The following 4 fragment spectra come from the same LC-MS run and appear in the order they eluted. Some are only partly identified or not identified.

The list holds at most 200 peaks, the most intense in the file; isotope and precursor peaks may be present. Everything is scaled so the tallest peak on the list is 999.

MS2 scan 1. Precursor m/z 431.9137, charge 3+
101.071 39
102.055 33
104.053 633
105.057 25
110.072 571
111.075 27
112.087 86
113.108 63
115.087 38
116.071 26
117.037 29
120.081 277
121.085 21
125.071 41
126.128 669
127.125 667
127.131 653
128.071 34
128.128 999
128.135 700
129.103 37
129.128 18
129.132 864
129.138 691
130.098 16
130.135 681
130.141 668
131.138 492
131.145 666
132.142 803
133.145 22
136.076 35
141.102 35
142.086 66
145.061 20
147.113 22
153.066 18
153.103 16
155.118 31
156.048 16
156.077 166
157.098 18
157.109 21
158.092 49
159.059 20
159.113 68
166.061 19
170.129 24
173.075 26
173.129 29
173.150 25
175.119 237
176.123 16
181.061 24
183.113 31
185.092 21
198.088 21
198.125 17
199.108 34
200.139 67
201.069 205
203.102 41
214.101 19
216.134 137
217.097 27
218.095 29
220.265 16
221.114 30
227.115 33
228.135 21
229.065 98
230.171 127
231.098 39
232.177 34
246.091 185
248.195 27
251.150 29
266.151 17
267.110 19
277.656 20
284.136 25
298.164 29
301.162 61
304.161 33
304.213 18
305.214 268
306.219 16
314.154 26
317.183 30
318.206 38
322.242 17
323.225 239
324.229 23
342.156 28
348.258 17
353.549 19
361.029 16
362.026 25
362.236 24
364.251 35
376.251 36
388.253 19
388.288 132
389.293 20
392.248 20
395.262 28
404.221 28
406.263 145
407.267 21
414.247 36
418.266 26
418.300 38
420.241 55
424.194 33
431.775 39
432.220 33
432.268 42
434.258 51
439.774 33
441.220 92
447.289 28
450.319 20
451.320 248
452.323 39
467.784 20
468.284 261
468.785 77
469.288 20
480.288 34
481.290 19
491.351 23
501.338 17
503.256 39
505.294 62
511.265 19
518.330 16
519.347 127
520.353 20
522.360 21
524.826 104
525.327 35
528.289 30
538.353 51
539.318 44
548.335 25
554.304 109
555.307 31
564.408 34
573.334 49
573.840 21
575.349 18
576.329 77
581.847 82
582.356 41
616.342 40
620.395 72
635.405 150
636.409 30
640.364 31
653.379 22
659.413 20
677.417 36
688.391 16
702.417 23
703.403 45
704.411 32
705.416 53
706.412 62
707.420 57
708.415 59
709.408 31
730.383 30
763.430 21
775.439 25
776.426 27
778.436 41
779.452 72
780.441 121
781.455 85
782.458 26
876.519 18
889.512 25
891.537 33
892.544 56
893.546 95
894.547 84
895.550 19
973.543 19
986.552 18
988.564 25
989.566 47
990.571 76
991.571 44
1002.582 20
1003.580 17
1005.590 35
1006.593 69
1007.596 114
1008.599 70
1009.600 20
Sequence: [TMTpro]-FSTVIHER selected as M+1
Conf.: 0.70
Ion assignments: 102.055 = imm E; 110.072 = imm H; 111.075 = imm H isotope; 112.087 = imm R-NH3; 120.081 = imm F; 121.085 = imm F isotope; 126.128 = tag reporter; 127.125 = tag reporter; 127.131 = tag reporter; 128.128 = tag reporter; 128.135 = tag reporter; 129.128 = tag reporter; 129.132 = tag reporter; 129.138 = tag reporter; 130.135 = tag reporter; 130.141 = tag reporter; 131.138 = tag reporter; 131.145 = tag reporter; 132.142 = tag reporter; 133.145 = tag reporter; 157.109 = y1-H2O; 158.092 = y1-NH3; 175.119 = y1; 176.123 = y1 isotope; 221.114 = y3²⁺; 277.656 = y4²⁺; 304.161 = y2; 305.214 = intact tag; 306.219 = intact tag isotope; 424.194 = y3-NH3; 441.220 = y3; 539.318 = b2; 554.304 = y4; 555.307 = y4 isotope; 640.364 = b3; 653.379 = y5; 989.566 = b6; 990.571 = b6 isotope; 991.571 = b6 2nd isotope

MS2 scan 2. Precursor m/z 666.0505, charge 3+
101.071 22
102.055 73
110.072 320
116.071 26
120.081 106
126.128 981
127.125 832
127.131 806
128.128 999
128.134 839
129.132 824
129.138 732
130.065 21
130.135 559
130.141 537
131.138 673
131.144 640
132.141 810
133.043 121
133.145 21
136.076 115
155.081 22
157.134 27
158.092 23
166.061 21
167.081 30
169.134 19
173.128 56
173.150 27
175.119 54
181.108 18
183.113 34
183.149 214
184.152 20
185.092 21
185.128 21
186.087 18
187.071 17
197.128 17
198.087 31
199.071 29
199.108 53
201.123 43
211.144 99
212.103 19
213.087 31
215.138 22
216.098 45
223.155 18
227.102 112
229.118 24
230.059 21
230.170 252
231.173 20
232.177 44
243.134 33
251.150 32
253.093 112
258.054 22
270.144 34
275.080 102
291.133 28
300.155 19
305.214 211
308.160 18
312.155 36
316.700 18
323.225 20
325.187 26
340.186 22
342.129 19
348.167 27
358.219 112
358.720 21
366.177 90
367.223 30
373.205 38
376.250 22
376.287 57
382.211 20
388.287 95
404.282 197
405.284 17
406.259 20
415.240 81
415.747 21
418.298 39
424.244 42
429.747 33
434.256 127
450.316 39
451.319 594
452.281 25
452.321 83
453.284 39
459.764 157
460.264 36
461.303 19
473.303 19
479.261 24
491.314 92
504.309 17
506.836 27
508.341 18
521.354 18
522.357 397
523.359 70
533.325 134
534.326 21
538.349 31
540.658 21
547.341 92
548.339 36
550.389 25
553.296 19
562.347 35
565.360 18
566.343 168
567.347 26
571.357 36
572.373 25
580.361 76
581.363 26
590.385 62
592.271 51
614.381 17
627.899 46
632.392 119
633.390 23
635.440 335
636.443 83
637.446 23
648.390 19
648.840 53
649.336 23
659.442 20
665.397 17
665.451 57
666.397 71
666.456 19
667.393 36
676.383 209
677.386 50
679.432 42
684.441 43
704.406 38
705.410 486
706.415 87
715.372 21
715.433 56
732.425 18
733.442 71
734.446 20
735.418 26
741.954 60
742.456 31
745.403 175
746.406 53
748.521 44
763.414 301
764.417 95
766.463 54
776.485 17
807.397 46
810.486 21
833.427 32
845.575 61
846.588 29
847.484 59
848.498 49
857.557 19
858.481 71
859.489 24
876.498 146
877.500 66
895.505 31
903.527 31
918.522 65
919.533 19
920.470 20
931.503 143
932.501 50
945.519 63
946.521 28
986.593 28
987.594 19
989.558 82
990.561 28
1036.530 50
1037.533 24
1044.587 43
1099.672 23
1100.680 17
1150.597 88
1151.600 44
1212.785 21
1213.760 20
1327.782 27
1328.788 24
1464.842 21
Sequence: [TMTpro]-ELESIC[Carbamidomethyl]NPIIAK[TMTpro] selected as M+1
Conf.: 0.60
Close rivals: [TMTpro]-ELESIC[Carbamidomethyl]N[Deamidated]PIIAK[TMTpro] (0.40)
The 1 Da shift has two readings: isotope or deamidation.
Ion assignments for the leading candidate: 102.055 = imm E; 126.128 = tag reporter; 127.125 = tag reporter; 127.131 = tag reporter; 128.128 = tag reporter; 128.134 = tag reporter; 129.132 = tag reporter; 129.138 = tag reporter; 130.135 = tag reporter; 130.141 = tag reporter; 131.138 = tag reporter; 131.144 = tag reporter; 132.141 = tag reporter; 133.043 = imm C(cam); 133.145 = tag reporter; 305.214 = intact tag; 325.187 = int NPI; 406.259 = a1; 434.256 = b1; 451.319 = y1; 452.321 = y1 isotope; 522.357 = y2; 523.359 = y2 isotope; 547.341 = b2; 635.440 = y3; 636.443 = y3 isotope; 637.446 = y3 2nd isotope; 648.390 = a3; 676.383 = b3; 677.386 = b3 isotope; 735.418 = a4; 745.403 = b4-H2O; 746.406 = b4-H2O isotope; 748.521 = y4; 763.414 = b4; 764.417 = b4 isotope; 845.575 = y5; 848.498 = a5; 858.481 = b5-H2O; 859.489 = b5-H2O isotope; 876.498 = b5; 877.500 = b5 isotope; 1036.530 = b6; 1037.533 = b6 isotope

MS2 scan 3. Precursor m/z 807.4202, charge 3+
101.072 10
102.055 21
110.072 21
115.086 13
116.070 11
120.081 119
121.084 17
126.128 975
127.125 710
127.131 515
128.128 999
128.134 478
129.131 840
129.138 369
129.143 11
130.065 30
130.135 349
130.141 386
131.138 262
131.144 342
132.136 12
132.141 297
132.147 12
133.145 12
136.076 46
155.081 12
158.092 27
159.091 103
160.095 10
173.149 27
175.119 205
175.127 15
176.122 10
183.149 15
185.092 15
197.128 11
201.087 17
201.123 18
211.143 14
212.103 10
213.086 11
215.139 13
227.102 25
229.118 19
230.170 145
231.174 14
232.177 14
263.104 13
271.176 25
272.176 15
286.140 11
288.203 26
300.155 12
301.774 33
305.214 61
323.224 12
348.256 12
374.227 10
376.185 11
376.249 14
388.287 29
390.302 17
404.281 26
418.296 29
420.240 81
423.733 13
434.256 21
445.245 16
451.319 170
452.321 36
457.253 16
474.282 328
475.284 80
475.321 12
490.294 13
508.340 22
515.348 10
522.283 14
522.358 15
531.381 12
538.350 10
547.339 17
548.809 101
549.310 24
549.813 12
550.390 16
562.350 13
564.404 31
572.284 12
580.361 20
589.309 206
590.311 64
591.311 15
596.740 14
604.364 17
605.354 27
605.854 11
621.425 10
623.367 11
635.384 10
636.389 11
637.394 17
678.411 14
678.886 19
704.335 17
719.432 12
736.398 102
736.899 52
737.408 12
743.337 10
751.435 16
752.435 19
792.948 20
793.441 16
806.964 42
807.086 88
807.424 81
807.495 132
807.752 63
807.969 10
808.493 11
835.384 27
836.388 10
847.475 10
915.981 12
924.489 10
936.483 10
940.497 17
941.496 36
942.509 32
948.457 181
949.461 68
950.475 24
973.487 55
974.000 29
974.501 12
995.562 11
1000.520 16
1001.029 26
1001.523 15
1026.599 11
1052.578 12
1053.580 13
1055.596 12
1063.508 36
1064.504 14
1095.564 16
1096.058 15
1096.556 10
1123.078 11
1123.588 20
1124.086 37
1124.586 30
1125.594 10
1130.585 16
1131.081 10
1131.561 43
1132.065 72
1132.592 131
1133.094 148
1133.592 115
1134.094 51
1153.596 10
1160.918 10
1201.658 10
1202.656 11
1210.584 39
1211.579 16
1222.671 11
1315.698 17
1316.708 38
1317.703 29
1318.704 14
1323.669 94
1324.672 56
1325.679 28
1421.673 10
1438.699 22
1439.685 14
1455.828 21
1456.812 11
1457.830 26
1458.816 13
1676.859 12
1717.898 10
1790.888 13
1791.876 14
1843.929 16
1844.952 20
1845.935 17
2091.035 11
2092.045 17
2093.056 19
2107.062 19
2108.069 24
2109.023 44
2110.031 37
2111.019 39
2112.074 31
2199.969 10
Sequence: [TMTpro]-DEK[TMTpro]DLFDIMDDWLR selected as M+1
Conf.: 0.99
Calculated monoisotopic mass: 2418.2386 Da | Share of listed intensity explained: 74% | Cleavages seen: 11 of 13 | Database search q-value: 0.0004
Ion assignments: 102.055 = imm E; 120.081 = imm F; 121.084 = imm F isotope; 126.128 = tag reporter; 127.125 = tag reporter; 127.131 = tag reporter; 128.128 = tag reporter; 128.134 = tag reporter; 129.131 = tag reporter; 129.138 = tag reporter; 129.143 = tag reporter; 130.135 = tag reporter; 130.141 = tag reporter; 131.138 = tag reporter; 131.144 = tag reporter; 132.136 = tag reporter; 132.141 = tag reporter; 132.147 = tag reporter; 133.145 = tag reporter; 158.092 = y1-NH3; 159.091 = imm W; 160.095 = imm W isotope; 175.119 = y1; 176.122 = y1 isotope; 201.123 = int DL-CO; 229.118 = int DL; 263.104 = int FD; 271.176 = y2-NH3; 288.203 = y2; 305.214 = intact tag; 376.185 = int DLF; 420.240 = b1; 457.253 = y3-NH3; 474.282 = y3; 475.284 = y3 isotope; 548.809 = b4²⁺; 549.310 = b4²⁺ isotope; 549.813 = b4²⁺ 2nd isotope; 562.350 = int EK[TMTpro]; 572.284 = y4-NH3; 589.309 = y4; 590.311 = y4 isotope; 591.311 = y4 2nd isotope; 605.354 = b5²⁺; 605.854 = b5²⁺ isotope; 678.886 = b6²⁺; 704.335 = y5; 736.398 = b7²⁺; 736.899 = b7²⁺ isotope; 792.948 = b8²⁺; 807.086 = precursor³⁺; 807.424 = precursor³⁺ isotope; 807.752 = precursor³⁺ 2nd isotope; 808.493 = int K[TMTpro]DLF; 835.384 = y6; 836.388 = y6 isotope; 915.981 = b10²⁺; 948.457 = y7; 949.461 = y7 isotope; 973.487 = b11²⁺; 1000.520 = y13²⁺; 1001.029 = y13²⁺ isotope; 1001.523 = y13²⁺ 2nd isotope; 1123.078 = b13²⁺; 1123.588 = b13²⁺ isotope; 1124.086 = b13²⁺ 2nd isotope; 1124.586 = b13²⁺ 3rd isotope

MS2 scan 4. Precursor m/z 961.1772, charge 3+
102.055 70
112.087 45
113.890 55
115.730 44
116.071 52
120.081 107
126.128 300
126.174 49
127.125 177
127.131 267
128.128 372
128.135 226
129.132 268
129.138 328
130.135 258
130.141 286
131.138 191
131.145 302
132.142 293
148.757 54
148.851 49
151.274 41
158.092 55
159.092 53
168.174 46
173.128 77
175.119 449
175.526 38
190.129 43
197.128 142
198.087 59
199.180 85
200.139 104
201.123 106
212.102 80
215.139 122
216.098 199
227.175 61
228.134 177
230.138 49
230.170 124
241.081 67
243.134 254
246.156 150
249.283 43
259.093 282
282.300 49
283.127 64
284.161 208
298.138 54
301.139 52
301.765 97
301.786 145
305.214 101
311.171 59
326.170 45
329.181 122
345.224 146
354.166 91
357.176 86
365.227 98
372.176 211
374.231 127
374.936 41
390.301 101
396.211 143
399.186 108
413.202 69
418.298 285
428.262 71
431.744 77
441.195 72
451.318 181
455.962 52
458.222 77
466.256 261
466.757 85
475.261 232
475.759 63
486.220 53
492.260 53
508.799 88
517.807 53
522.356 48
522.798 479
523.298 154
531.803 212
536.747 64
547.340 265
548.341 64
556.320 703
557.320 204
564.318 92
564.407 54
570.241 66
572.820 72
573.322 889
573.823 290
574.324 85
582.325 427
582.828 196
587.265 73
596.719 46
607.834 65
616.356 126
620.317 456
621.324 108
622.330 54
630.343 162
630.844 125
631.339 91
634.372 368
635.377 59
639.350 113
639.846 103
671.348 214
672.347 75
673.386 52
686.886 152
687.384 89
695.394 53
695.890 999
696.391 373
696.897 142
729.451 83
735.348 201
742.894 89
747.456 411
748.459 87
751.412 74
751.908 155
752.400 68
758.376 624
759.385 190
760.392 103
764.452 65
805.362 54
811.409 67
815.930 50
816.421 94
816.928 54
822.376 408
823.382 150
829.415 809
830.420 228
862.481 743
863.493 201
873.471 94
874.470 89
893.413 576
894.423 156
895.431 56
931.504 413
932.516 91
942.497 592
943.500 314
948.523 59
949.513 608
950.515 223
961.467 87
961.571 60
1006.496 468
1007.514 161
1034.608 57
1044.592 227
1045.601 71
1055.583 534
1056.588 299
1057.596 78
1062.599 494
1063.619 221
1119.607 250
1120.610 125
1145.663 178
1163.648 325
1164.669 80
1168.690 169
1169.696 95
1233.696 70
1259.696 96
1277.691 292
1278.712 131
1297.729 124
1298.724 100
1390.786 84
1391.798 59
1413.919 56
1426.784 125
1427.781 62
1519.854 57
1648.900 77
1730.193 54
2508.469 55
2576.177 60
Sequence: [TMTpro]-IESIDSLTNLEEIILASDGAM[Oxidation]VAR selected as M+1
Conf.: 0.99
Calculated monoisotopic mass: 2879.5122 Da | Share of listed intensity explained: 55% | Cleavages seen: 18 of 23 | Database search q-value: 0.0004
Ion assignments: 102.055 = imm E; 112.087 = imm R-NH3; 126.128 = tag reporter; 127.125 = tag reporter; 127.131 = tag reporter; 128.128 = tag reporter; 128.135 = tag reporter; 129.132 = tag reporter; 129.138 = tag reporter; 130.135 = tag reporter; 130.141 = tag reporter; 131.138 = tag reporter; 131.145 = tag reporter; 132.142 = tag reporter; 158.092 = y1-NH3; 175.119 = y1; 246.156 = y2; 305.214 = intact tag; 311.171 = int LTN-H2O; 329.181 = int LTN; 345.224 = y3; 354.166 = int LEE-H2O; 357.176 = int NLE; 372.176 = int LEE; 390.301 = a1; 418.298 = b1; 428.262 = y4-CH4SO; 458.222 = int TNLE; 486.220 = int NLEE; 492.260 = y4; 547.340 = b2; 548.341 = b2 isotope; 556.320 = y6-CH4SO; 557.320 = y6-CH4SO isotope; 607.834 = y12-H2O²⁺; 616.356 = b3-H2O; 620.317 = y6; 621.324 = y6 isotope; 622.330 = y6 2nd isotope; 634.372 = b3; 635.377 = b3 isotope; 671.348 = y7-CH4SO; 672.347 = y7-CH4SO isotope; 729.451 = b4-H2O; 735.348 = y7; 747.456 = b4; 748.459 = b4 isotope; 758.376 = y8-CH4SO; 759.385 = y8-CH4SO isotope; 760.392 = y8-CH4SO 2nd isotope; 822.376 = y8; 823.382 = y8 isotope; 829.415 = y9-CH4SO; 830.420 = y9-CH4SO isotope; 862.481 = b5; 893.413 = y9; 894.423 = y9 isotope; 895.431 = y9 2nd isotope; 931.504 = b6-H2O; 942.497 = y10-CH4SO; 943.500 = y10-CH4SO isotope; 949.513 = b6; 950.515 = b6 isotope; 1006.496 = y10; 1034.608 = a7; 1044.592 = b7-H2O; 1045.601 = b7-H2O isotope; 1055.583 = y11-CH4SO; 1056.588 = y11-CH4SO isotope; 1057.596 = y11-CH4SO 2nd isotope; 1062.599 = b7; 1163.648 = b8; 1277.691 = b9

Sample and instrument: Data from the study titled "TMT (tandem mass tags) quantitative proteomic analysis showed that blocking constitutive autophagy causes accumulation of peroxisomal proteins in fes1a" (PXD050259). The biological source of the sample is Arabidopsis thaliana. Experimental condition: material: seedlings; medium: MS solid medium. Protein cleavage by trypsin. The instrument in this experiment was Q Exactive HF; ions were fragmented by HCD.